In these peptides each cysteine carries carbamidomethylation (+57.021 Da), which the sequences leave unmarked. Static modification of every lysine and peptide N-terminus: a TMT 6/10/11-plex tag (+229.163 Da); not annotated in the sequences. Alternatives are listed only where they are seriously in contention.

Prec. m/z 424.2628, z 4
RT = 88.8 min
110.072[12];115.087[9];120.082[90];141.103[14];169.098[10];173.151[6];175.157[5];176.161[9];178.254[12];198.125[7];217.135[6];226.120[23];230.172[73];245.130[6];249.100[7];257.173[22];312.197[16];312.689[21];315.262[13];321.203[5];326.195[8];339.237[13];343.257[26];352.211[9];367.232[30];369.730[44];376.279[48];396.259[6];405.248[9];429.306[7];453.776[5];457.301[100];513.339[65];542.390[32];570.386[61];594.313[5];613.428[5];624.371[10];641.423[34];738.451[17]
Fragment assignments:
H immonium	110.072
F immonium	120.082
internal PA-CO	141.103
internal PA	169.098
internal PQ-CO	198.125
internal FP-CO	217.135
internal PQ	226.120
intact tag	230.172
internal FP	245.130
y2++	257.173
y3-NH3++	312.689
a1	315.262
y3++	321.203
b1	343.257
y4++	369.730
y1	376.279
y5++	405.248
a2	429.306
y6++	453.776
b2	457.301
y2	513.339
a3	542.390
b3	570.386
a4	613.428
y3-NH3	624.371
b4	641.423
y4	738.451
Interpretation: INLAFPAPQHK (confidence 99%)
Formula: C74[13C]8H130N18[15N]2O18
Mass error: +8.2 ppm
Share of listed intensity explained: 85%
Cleavages seen: 10 of 10
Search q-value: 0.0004
Protein's organism: Desulfitobacterium hafniense

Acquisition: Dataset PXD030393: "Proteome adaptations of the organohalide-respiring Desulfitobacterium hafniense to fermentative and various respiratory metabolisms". The sample was obtained from Desulfitobacterium hafniense DCB-2. The sample: strain: DCB-2; material: cells; extract: OFF-Gel peptide fraction; fraction: 12. Proteolytic enzyme: trypsin. Which instrument and fragmentation? Orbitrap Fusion Lumos and HCD.